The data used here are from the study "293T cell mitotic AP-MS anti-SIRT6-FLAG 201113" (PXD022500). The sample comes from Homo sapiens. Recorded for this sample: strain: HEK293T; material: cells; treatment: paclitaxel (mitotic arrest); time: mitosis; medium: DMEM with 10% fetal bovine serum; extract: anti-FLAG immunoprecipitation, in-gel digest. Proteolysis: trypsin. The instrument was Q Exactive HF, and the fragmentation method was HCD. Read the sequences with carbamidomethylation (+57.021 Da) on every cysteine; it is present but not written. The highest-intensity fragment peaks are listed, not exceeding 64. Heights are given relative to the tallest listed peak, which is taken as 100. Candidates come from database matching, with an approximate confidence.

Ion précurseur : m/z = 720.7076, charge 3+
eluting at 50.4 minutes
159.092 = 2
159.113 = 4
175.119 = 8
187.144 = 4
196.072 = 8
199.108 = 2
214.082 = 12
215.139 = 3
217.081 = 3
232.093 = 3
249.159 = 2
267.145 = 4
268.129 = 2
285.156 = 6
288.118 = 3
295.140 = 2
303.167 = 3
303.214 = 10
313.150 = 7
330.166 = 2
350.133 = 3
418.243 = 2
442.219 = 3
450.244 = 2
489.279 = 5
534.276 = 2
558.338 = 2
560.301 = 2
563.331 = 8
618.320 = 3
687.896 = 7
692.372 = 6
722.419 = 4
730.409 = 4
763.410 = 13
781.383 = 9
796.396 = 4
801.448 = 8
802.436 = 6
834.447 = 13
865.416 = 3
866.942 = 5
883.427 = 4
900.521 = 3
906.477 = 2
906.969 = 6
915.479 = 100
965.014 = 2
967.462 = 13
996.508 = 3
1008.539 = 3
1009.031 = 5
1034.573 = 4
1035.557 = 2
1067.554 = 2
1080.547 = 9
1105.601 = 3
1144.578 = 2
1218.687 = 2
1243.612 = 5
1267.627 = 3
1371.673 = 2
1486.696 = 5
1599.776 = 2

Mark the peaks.
| m/z | ion |
|---|---|
| 175.119 | y1 +R |
| 450.244 | y3 +QF |
| 563.331 | y4 +L |
| 692.372 | y5 +E |
| 763.410 | y6 +A |
| 834.447 | y7 +A |
| 1105.601 | y10 +ASI |
| 1218.687 | y11 +L |
| 687.896 | y12^2+ +R |
| 802.436 | y14^2+ +ND |
| 915.479 | y16^2+ +PE |
| 965.014 | y17^2+ +V |
| 232.093 | b3 +GSS |
| 906.477 | y16-18^2+ |
| 906.969 | y16-17^2+ |
| 214.082 | b3-18 |
| 313.150 | b4-18 |

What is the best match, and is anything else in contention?
GSSVPENDRLASIAAELQFR
How sure: 99%

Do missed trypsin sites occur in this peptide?
The sequence shows 1: after R9.